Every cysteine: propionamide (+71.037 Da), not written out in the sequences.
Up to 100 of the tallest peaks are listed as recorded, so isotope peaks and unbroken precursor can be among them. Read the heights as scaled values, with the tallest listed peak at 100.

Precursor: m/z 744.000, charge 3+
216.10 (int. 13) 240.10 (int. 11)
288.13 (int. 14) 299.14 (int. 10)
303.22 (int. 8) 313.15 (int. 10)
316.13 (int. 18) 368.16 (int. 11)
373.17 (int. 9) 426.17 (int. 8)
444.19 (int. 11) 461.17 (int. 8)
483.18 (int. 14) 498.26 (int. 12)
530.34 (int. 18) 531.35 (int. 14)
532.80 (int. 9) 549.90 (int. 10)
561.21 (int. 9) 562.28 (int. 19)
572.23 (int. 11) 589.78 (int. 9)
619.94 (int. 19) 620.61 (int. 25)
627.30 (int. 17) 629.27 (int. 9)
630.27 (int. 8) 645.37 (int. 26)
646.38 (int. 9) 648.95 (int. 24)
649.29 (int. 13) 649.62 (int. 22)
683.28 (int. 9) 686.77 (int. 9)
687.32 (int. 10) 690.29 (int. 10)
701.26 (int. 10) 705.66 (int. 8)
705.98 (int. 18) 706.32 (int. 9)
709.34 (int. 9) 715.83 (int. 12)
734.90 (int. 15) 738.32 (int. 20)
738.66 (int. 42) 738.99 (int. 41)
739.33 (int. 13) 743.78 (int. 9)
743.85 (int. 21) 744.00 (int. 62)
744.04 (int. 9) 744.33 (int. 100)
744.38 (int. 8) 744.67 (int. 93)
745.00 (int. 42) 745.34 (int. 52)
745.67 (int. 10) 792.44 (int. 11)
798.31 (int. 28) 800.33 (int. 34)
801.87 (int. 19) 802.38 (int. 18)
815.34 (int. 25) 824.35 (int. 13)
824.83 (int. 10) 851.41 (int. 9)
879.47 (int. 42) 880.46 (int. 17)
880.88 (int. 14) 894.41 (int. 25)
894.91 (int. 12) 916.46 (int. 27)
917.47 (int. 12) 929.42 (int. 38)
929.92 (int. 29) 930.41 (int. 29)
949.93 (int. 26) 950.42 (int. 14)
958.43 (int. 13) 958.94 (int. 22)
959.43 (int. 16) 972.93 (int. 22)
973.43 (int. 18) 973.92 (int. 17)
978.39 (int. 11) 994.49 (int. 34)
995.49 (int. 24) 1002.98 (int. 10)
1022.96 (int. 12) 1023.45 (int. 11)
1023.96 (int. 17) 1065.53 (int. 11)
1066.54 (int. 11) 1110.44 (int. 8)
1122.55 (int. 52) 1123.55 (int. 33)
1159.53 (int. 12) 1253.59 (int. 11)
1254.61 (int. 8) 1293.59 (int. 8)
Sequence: no peptide assigned
Measured neutral mass: 2228.978 Da

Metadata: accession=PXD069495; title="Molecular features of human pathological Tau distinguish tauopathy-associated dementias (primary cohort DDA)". Source species: Homo sapiens. Recorded for this sample: material: cerebral cortex; clinical group: Alzheimer disease; extract: sarkosyl-insoluble fraction. Proteins were subjected to digestion with trypsin. Instrument used: timsTOF Pro.